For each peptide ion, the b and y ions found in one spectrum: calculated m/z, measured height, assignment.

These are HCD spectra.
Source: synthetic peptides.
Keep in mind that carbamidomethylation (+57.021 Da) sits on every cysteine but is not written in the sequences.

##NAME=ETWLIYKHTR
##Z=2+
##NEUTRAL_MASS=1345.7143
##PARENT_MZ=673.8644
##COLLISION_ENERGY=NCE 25
peak|M/Z|I(rel)|Ion
1|175.119|210|y1
2|231.098|50|b2
3|276.167|380|y2
4|352.696|20|y5++
5|409.238|30|y6++
6|413.226|500|y3
7|417.177|390|b3
8|465.780|150|y7++
9|530.261|390|b4
10|541.320|260|y4
11|558.819|639|y8++
12|609.343|220|y9++
13|643.345|200|b5
14|704.384|999|y5
15|806.408|40|b6
16|817.468|719|y6
17|930.552|330|y7
18|934.503|40|b7
19|1116.631|110|y8
20|1172.610|30|b9
$$$$

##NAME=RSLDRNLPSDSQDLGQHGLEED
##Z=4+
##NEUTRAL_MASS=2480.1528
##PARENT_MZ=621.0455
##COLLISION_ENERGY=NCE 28
peak|M/Z|I(rel)|Ion
1|134.045|447|y1
2|248.137|15|b6+++
3|263.087|89|y2
4|392.130|30|y3
5|428.243|104|b7++
6|472.251|30|b4
7|520.286|30|b9++
8|577.799|313|b10++
9|640.649|104|b17+++
10|659.656|418|b18+++
11|685.345|119|b12++
12|697.351|358|b19+++
13|740.365|999|b20+++
14|742.858|581|b13++
15|783.379|597|b21+++
16|799.400|30|b14++
17|884.374|119|y8
18|891.940|104|b16++
19|997.458|30|y9
20|1112.485|30|y10
$$$$

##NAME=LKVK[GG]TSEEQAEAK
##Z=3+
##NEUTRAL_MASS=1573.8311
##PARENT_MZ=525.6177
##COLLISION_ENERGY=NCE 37
peak|M/Z|I(rel)|Ion
1|147.113|460|y1
2|218.150|999|y2
3|242.186|460|b2
4|341.255|190|b3
5|347.193|320|y3
6|418.230|779|y4
7|546.288|500|y5
8|583.393|210|b4
9|675.331|819|y6
10|804.373|320|y7
11|891.405|569|y8
12|992.453|529|y9
$$$$

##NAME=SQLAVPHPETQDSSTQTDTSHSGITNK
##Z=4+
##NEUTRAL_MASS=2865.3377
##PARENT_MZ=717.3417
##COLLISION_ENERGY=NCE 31
peak|M/Z|I(rel)|Ion
1|147.113|60|y1
2|216.098|999|b2
3|261.156|90|y2
4|329.182|170|b3
5|362.203|120|y3
6|378.704|30|y7++
7|400.219|50|b4
8|422.220|30|y8++
9|472.743|50|y9++
10|530.257|10|y10++
11|532.309|60|y5
12|580.781|60|y11++
13|619.341|120|y6
14|644.810|30|y12++
15|695.334|40|y13++
16|695.833|20|b13++
17|711.989|40|y20+++
18|738.850|20|y14++
19|756.400|80|y7
20|757.676|80|y21+++
21|779.019|10|b22+++
22|782.366|40|y15++
23|790.026|170|y22+++
24|823.049|50|y23+++
25|839.879|20|y16++
26|843.432|100|y8
27|846.728|70|y24+++
28|884.423|100|y25+++
29|904.427|40|b17++
30|944.480|90|y9
31|954.432|40|y18++
32|1059.506|230|y10
33|1067.480|410|y20++
34|1160.554|150|y11
35|1184.536|60|y22++
36|1288.613|50|y12
37|1389.661|40|y13
38|1476.693|20|y14
$$$$

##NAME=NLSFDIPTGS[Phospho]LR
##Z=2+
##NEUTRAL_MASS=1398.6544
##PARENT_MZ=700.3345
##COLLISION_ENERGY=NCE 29
peak|M/Z|I(rel)|Ion
1|175.119|200|y1
2|228.134|699|b2
3|288.203|130|y2
4|315.166|170|b3
5|577.262|220|b5
6|643.313|160|y11++
7|690.346|130|b6
8|710.323|999|y6
9|823.407|130|y7
10|938.434|230|y8
11|1085.503|140|y9
12|1172.535|280|y10
$$$$